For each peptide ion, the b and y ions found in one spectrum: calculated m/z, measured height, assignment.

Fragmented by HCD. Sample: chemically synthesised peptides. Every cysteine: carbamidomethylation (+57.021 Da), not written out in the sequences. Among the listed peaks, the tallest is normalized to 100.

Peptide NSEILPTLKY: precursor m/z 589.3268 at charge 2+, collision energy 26
182.0812 8 y(1) | 202.0822 57 b(2) |
310.1761 19 y(2) | 311.1840 4 y(5)(2+) |
331.1248 45 b(3) | 423.2602 4 y(3) |
444.2089 37 b(4) | 524.3079 2 y(4) |
532.3054 4 y(9)(2+) | 557.2930 17 b(5) |
621.3607 100 y(5) | 734.4447 67 y(6) |
755.3934 3 b(7) | 847.5287 54 y(7) |
868.4775 6 b(8) | 976.5714 50 y(8) |
1063.6034 7 y(9)

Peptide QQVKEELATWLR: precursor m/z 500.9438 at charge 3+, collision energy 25
175.1190 7 y(1) | 237.6448 3 y(3)(2+) |
257.1244 5 b(2) | 288.1686 20 y(4)(2+) |
288.2030 16 y(2) | 323.6872 5 y(5)(2+) |
356.1928 2 b(3) | 371.6901 2 b(6)(2+) |
380.2292 2 y(6)(2+) | 428.2322 5 b(7)(2+) |
463.7507 4 b(8)(2+) | 474.2823 50 y(3) |
514.2745 2 b(9)(2+) | 573.3193 13 y(9)(2+) |
575.3300 100 y(4) | 622.8535 22 y(10)(2+) |
646.3671 73 y(5) | 686.8828 4 y(11)(2+) |
759.4512 11 y(6) | 855.4570 3 b(7) |
888.4938 3 y(7) | 926.4942 1 b(8) |
1017.5364 3 y(8)

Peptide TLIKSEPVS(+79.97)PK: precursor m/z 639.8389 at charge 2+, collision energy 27
147.1128 5 y(1) | 215.1390 100 b(2) |
244.1656 59 y(2) | 328.2231 21 b(3) |
411.1639 10 y(3) | 456.3181 8 b(4) |
476.2310 33 y(8)(2+) | 532.7730 56 y(9)(2+) |
543.3501 7 b(5) | 589.3151 9 y(10)(2+) |
607.2851 51 y(5) | 672.3926 28 b(6) |
736.3277 10 y(6) | 823.3597 83 y(7) |
951.4547 65 y(8) | 1064.5387 38 y(9)

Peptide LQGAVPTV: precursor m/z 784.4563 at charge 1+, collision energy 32
219.1339 13 y(2) | 242.1499 41 b(2) |
299.1714 34 b(3) | 316.1867 100 y(3) |
370.2085 59 b(4) | 415.2551 14 y(4) |
469.2769 16 b(5) | 667.3774 1 b(7)

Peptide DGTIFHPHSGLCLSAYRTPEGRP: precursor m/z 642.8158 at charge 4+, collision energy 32
116.0706 20 y(1) | 173.0557 17 b(2) |
274.1034 53 b(3) | 278.1479 2 y(5)(2+) |
329.1932 22 y(3) | 387.1874 5 b(4) |
416.2228 2 y(11)(3+) | 453.2169 3 b(8)(2+) |
469.5663 2 y(12)(3+) | 488.2540 6 y(8)(2+) |
496.7329 1 b(9)(2+) | 523.7725 11 y(9)(2+) |
525.2436 6 b(10)(2+) | 534.2559 2 b(5) |
555.2885 10 y(5) | 567.2885 49 y(10)(2+) |
581.7856 3 b(11)(2+) | 600.9651 27 y(16)(3+) |
623.8306 39 y(11)(2+) | 633.3161 73 y(17)(3+) |
638.3090 19 b(17)(3+) | 656.3362 6 y(6) |
661.8010 4 b(12)(2+) | 671.3148 7 b(6) |
679.0024 26 y(18)(3+) | 703.8459 38 y(12)(2+) |
704.3424 31 b(19)(3+) | 728.0252 40 y(19)(3+) |
760.3879 12 y(13)(2+) | 765.7199 32 y(20)(3+) |
788.8987 27 y(14)(2+) | 799.4025 16 y(21)(3+) |
818.3975 4 b(22)(3+) | 832.4147 48 y(15)(2+) |
900.9442 27 y(16)(2+) | 905.4265 2 b(8) |
949.4705 100 y(17)(2+) | 1017.9999 2 y(18)(2+) |
1049.4799 2 b(10)